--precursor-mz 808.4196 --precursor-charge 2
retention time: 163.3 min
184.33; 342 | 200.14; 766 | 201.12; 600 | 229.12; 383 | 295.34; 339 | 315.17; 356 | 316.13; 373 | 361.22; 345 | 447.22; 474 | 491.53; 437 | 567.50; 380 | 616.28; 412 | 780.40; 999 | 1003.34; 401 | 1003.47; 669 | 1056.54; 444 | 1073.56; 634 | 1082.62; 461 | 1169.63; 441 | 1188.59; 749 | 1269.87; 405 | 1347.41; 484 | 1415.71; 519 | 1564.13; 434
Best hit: TVNLDEVERLPW(diox)L
Confidence in the match: very likely, 85%
Theoretical neutral mass: 1614.8253 Da
Mass error: -0.4 ppm
Taxon: Chlorobaculum tepidum
Interpreted peaks:
b2	201.12
b3	315.17
y3	447.22
b9	1056.54
y8	1073.56
y9	1188.59
y11	1415.71

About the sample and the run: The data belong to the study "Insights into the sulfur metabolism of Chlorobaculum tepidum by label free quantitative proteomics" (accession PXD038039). Sample species: Chlorobaculum tepidum TLS. Recorded for this sample: material: whole cell lysate; time: 40 hours post incubation. Proteins were subjected to digestion with trypsin. Fragmentation type: HCD.